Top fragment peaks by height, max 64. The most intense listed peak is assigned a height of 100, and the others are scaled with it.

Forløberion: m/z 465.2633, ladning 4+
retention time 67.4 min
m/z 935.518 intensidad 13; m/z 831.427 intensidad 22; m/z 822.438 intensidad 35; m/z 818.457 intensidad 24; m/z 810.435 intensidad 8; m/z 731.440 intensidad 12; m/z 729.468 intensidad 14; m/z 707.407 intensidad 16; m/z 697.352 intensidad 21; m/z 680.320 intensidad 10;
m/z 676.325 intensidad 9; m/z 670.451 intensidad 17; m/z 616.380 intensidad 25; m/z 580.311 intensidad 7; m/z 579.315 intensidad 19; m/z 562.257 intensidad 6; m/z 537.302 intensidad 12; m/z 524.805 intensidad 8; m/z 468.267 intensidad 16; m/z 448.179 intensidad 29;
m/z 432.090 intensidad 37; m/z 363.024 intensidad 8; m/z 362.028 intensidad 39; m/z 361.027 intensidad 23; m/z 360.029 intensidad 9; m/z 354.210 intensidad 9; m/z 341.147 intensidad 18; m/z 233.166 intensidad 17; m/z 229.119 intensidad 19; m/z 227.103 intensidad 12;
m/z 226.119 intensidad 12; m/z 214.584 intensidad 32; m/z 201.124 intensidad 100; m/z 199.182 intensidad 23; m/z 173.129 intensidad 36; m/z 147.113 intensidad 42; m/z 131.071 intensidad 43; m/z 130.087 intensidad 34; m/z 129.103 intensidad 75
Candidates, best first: {"DLKPENLLLDKDGFIK": 0.99}
Theoretical neutral mass: 1857.0248 Da
Error: -0.4 ppm
Bond coverage: 8 of 15
Protein: cAMP-dependent protein kinase catalytic subunit (PF3D7_0934800, Q7K6A0)
Precursor neutral mass: 1857.024 Da
Annotated peaks: 129.103 [y1-H2O], 130.087 [y1-NH3], 147.113 [y1], 201.124 [a2], 229.119 [b2], 341.147 [int(PEN)], 354.210 [y6 2+], 468.267 [y8 2+], 524.805 [y9 2+], 579.315 [y5], 680.320 [b6-NH3], 697.352 [b6], 707.407 [y6], 810.435 [b7], 822.438 [y7], 935.518 [y8]

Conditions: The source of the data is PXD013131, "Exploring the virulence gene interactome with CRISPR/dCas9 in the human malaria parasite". Sampled organism(s): Plasmodium falciparum 3D7. Conditions of this sample: strain: 3D7. Proteolytic enzyme: trypsin. Spectra were acquired by HCD fragmentation; the instrument was Q Exactive HF-X.